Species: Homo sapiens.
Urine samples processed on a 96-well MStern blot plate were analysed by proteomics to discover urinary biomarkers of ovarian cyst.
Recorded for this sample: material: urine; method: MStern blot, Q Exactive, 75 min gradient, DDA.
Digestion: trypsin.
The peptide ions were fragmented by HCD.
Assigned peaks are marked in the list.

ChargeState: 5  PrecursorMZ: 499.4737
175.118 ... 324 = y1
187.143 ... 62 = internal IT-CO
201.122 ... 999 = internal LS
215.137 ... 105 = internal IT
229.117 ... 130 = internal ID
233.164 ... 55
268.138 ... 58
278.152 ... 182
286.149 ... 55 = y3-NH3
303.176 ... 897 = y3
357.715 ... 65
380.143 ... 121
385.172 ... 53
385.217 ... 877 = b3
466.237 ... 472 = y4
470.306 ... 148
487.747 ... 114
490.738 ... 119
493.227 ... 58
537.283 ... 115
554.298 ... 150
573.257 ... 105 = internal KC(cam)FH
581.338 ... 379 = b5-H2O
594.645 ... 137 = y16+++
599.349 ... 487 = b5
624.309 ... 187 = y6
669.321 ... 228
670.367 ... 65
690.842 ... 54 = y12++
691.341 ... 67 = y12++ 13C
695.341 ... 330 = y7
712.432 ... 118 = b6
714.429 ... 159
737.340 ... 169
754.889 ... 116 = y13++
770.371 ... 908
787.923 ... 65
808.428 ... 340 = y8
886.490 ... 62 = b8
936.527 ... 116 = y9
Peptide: RIDITLSSVKC(cam)FHKLASAYGAR
Assignment confidence: 99%
Other possibilities: -
Elemental formula: C110H181N33O31S
Theoretical neutral mass: 2492.3322 Da
Mass error: -0.0 ppm
Share of listed intensity explained: 69%
Protein: Galectin-3-binding protein (LGALS3BP, Q08380)
Measured neutral mass: 2492.332 Da
Order not shown by the fragments: R1-D3, I4-T5, C11-H13, S17-A18, G20-A21